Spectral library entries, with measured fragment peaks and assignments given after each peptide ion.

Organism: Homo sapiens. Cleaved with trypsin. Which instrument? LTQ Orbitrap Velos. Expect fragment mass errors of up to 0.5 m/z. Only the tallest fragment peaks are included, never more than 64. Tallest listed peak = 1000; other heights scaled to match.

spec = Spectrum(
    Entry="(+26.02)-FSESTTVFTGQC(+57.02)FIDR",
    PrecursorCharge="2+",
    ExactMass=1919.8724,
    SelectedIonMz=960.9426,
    peak_list=[(390.31,42,"b3"),(403.30,30,"y3"),(477.29,65,"b4"),(542.28,51),(545.38,29),(546.31,30),(550.41,66,"y4"),(560.25,61,"b5-H2O"),(643.35,311),(644.39,79),(661.36,116,"b6-H2O"),(662.41,51),(710.41,175,"y5"),(711.47,61,"y5 iso1"),(742.48,39),(760.45,514,"b7-H2O"),(761.47,197,"b7-H2O iso1"),(762.14,35),(778.53,132,"b7"),(779.56,39,"b7 iso1"),(796.26,47),(838.45,90,"y6"),(895.53,375,"y7"),(896.53,157,"y7 iso1"),(898.64,96),(899.77,56),(908.90,60),(925.50,180,"b8"),(926.41,125,"b8 iso1"),(930.02,45),(992.77,29),(996.58,398,"y8"),(997.60,146,"y8 iso1"),(1008.66,33,"b9-H2O"),(1026.54,170,"b9"),(1027.56,94,"b9 iso1"),(1043.35,28),(1065.52,56,"b10-H2O"),(1108.74,126),(1109.77,60),(1125.68,85,"y9-H2O"),(1126.72,57,"y9-H2O iso1"),(1143.65,1000,"y9"),(1144.63,565,"y9 iso1"),(1145.60,54),(1151.52,42),(1201.85,28),(1211.62,64,"b11"),(1212.69,54,"b11 iso1"),(1222.91,33),(1242.74,127,"y10"),(1243.77,97,"y10 iso1"),(1298.99,46),(1343.74,99,"y11"),(1344.75,67,"y11 iso1"),(1371.69,47,"b12"),(1372.73,45,"b12 iso1"),(1444.87,32,"y12"),(1518.87,32,"b13"),(1531.86,29,"y13"),(1631.87,77,"b14"),(1632.92,96,"b14 iso1"),(1746.81,30,"b15"),(1747.85,32)]
)
Confidence in the match: 0.85